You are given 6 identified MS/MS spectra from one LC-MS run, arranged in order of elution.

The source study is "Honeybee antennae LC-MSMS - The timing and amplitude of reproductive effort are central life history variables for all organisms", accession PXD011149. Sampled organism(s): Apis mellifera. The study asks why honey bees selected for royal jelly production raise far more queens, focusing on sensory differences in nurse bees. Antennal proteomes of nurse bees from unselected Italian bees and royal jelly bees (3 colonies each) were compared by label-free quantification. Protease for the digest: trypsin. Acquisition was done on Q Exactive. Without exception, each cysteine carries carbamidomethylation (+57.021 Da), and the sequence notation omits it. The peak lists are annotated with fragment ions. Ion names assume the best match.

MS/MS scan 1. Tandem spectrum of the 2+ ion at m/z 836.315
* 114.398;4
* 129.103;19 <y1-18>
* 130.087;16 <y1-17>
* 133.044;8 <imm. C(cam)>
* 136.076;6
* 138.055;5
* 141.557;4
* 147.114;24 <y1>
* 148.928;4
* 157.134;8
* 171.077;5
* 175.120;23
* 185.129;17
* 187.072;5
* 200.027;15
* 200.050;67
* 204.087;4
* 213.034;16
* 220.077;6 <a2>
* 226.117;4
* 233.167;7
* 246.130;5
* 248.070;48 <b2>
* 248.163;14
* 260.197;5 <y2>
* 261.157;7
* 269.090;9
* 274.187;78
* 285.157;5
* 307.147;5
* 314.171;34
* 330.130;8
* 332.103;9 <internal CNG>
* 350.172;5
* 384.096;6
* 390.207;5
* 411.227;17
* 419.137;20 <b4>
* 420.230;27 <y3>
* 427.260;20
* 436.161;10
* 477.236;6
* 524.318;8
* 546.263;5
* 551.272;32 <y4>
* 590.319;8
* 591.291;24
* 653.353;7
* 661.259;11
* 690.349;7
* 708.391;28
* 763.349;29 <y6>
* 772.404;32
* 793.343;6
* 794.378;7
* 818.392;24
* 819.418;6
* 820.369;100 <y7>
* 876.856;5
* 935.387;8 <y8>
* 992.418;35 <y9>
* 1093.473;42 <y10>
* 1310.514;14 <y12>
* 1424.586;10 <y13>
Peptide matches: {"SCNGCTGDGPDMCIK": 0.99}
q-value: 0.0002

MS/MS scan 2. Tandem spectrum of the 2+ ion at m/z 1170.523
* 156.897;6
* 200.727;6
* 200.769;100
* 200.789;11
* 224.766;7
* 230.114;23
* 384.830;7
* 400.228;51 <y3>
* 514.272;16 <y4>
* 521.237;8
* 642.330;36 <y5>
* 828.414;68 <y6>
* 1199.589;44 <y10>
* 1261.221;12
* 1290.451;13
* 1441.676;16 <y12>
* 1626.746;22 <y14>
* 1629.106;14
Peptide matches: {"GNDGGQGQGQNQGSQVWQNPQR": 0.90}
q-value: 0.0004

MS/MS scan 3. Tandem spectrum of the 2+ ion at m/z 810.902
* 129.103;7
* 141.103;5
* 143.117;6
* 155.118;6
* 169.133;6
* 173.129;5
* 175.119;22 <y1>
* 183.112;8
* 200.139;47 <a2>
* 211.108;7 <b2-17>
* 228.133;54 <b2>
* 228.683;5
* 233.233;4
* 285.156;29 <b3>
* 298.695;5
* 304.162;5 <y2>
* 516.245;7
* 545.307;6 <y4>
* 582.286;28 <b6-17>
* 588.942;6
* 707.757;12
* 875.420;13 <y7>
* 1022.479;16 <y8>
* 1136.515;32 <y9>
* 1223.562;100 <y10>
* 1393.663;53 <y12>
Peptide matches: {"NIGISNFNSEQIER": 0.99}
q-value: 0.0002

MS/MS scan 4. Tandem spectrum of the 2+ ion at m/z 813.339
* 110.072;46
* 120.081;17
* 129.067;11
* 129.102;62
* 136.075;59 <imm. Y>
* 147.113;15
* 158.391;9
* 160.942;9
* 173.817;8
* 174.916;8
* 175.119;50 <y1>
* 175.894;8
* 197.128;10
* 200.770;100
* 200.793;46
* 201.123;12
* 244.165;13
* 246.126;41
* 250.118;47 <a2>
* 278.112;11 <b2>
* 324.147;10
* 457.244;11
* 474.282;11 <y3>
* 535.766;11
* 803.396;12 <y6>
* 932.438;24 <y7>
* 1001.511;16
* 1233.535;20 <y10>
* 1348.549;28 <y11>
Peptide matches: {"NYDDGEEEAEWLR": 0.99}
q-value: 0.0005

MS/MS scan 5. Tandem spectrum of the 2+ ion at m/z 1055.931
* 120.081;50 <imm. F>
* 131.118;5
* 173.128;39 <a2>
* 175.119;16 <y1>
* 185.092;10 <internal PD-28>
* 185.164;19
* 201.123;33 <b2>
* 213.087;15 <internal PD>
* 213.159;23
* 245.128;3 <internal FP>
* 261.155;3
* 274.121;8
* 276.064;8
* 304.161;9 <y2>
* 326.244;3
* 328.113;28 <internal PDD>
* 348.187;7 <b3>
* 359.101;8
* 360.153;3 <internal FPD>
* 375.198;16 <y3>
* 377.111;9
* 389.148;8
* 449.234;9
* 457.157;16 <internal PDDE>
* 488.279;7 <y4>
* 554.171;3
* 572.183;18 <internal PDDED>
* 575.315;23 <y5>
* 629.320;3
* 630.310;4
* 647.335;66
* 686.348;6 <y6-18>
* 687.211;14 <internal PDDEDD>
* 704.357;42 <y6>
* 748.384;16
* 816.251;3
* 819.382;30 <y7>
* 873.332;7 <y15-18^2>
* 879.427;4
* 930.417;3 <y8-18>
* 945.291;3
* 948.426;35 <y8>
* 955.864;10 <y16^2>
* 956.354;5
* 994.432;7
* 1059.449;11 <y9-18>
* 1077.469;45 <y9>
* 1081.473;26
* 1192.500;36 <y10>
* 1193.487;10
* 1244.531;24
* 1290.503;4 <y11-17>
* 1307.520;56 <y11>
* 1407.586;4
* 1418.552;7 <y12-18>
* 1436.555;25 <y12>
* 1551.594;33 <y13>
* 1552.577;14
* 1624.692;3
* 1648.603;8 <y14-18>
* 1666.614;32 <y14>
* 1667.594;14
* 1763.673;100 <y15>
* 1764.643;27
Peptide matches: {"SLFPDDEDDEEDESLAER": 0.99}
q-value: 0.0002
Likely co-fragmented peptide: LVLCDTYYSDMTPTTSNK (2+, m/z 1054.98): 213.159 = b2 | 261.155 = y2 | 326.244 = b3 | 449.234 = y4 | 647.335 = y6 | 748.384 = y7 | 879.427 = y8

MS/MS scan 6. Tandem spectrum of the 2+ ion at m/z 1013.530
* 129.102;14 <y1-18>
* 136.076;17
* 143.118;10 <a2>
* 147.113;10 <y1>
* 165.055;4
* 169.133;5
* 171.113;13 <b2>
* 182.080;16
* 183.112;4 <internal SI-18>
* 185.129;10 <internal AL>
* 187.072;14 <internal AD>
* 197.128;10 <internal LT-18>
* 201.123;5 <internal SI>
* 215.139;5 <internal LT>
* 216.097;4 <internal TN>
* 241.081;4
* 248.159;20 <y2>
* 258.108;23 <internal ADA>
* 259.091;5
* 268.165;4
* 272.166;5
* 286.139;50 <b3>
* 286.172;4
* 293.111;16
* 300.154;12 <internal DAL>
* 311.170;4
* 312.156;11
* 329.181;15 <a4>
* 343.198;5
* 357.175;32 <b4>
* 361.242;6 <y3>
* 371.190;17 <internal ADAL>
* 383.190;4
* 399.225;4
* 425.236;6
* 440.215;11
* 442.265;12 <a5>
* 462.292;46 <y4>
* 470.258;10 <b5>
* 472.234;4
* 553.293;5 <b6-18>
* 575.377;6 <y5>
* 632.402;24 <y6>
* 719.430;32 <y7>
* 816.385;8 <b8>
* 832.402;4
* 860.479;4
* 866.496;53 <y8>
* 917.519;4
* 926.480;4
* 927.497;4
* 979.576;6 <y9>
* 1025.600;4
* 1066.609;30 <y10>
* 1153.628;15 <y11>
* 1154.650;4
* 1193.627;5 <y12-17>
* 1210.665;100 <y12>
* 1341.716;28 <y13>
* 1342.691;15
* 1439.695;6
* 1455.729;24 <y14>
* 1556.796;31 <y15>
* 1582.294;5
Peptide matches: {"VADALTNMGSSIFSGITLTK": 0.99}
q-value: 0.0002